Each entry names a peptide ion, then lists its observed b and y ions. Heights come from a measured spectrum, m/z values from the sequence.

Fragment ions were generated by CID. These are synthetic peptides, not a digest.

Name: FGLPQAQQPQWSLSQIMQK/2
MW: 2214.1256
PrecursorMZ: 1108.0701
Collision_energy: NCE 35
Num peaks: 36
318.181 1 b3
406.212 4 y3
415.234 1 b4
519.296 4 y4
543.293 2 b5
614.330 3 b6
647.354 3 y5
673.350 1 y11++
734.387 10 y6
737.380 1 y12++
742.388 5 b7
801.409 1 y13++
847.471 5 y7
870.447 17 b8
900.957 1 y15++
934.503 15 y8
949.483 100 y16++
967.500 1 b9
1006.025 11 y17++
1034.536 2 y18++
1095.558 3 b10
1120.582 6 y9
1248.641 2 y10
1281.637 6 b11
1345.693 71 y11
1368.670 3 b12
1473.752 14 y12
1481.754 4 b13
1568.786 2 b14
1601.810 7 y13
1672.848 6 y14
1696.844 2 b15
1800.906 1 y15
1809.928 5 b16
1897.959 1 y16
1940.969 2 b17

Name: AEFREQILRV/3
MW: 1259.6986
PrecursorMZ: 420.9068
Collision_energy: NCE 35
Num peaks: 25
118.086 1 y1
194.139 1 y3++
201.087 16 b2
250.681 1 y4++
252.632 1 b4++
274.187 1 y2
314.711 1 y5++
317.153 1 b5++
348.155 1 b3
379.232 1 y6++
387.271 9 y3
437.725 4 b7++
457.283 7 y7++
494.267 1 b8++
500.355 6 y4
504.257 1 b4
530.817 100 y8++
572.317 1 b9++
595.338 13 y9++
628.414 1 y5
633.299 1 b5
757.457 1 y6
761.358 1 b6
874.442 1 b7
913.558 1 y7

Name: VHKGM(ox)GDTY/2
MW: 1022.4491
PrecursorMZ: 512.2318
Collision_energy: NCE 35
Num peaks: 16
182.081 24 y1
237.135 41 b2
283.129 34 y2
313.658 5 b6++
371.171 10 b7++
394.168 5 y7++
421.695 100 b8++
422.251 37 b4
455.177 5 y4
462.698 77 y8++
569.286 18 b5
659.234 5 y6
741.335 46 b7
787.329 66 y7
842.383 8 b8
924.388 3 y8

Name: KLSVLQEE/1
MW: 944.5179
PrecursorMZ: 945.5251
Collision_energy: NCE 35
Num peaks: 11
277.103 1 y2
329.218 2 b3
405.162 6 y3
428.287 22 b4
518.246 8 y4
541.371 39 b5
617.314 7 y5
669.429 53 b6
704.346 7 y6
798.472 100 b7
817.430 11 y7